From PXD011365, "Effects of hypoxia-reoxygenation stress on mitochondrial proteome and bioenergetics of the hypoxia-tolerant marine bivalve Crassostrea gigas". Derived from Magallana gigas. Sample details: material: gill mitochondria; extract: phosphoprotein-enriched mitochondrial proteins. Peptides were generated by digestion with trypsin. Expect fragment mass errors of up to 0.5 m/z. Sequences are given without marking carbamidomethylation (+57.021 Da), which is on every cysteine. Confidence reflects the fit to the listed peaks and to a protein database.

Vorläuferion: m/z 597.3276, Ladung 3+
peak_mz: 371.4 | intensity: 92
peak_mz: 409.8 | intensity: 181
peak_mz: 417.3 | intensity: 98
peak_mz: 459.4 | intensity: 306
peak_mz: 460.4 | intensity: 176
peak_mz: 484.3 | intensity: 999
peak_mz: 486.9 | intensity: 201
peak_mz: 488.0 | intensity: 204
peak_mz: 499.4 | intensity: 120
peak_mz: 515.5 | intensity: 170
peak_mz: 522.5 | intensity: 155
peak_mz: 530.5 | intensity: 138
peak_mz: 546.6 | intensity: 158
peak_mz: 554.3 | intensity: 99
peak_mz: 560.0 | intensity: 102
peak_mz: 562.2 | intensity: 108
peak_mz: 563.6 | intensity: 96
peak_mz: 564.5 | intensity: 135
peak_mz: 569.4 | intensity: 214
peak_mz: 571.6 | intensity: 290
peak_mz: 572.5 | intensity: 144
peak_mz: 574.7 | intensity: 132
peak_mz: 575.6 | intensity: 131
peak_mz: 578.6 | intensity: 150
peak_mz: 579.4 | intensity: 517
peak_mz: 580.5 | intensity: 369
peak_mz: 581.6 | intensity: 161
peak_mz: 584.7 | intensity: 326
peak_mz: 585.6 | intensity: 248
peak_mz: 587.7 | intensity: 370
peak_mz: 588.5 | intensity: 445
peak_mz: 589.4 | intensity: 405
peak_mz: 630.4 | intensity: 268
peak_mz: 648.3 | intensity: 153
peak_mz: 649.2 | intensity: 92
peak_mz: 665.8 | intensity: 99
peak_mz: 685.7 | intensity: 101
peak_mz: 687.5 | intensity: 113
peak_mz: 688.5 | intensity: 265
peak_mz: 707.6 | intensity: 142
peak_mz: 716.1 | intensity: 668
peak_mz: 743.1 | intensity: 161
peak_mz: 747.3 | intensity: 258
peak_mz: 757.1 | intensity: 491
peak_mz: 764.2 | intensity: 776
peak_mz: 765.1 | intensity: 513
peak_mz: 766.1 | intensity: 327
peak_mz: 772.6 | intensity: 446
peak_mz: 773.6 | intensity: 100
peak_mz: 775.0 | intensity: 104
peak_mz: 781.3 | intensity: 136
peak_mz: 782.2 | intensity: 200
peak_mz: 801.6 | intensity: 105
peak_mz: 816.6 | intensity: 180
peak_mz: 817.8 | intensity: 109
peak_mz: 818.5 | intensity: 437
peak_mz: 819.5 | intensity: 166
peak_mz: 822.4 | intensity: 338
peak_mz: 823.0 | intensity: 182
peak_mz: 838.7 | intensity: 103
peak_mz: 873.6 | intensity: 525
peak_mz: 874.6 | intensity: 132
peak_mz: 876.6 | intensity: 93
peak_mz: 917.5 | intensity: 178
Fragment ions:
ion	m/z
y5	589.4
y6	688.5
y7	816.6
y8	873.6
y9++	486.9
y10++	522.5
y15++	775.0
b8	818.5
b8++	409.8
b9	917.5
b9++	459.4
b10++	488.0
b16++	822.4
b15-H2O++	757.1
b8 isotope	819.5
y8 isotope	874.6
Shortlist:
#1 LQGGEYVAVGQVETVLK | 99%
Mods: none | Theoretical neutral mass: 1788.9622 Da | Precursor error: -0.7 ppm | Explained intensity: 28% | Bond coverage: 8 of 16 | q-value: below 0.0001 | Stretches of unproven order: L1-Q2, G3-V7, E13-L16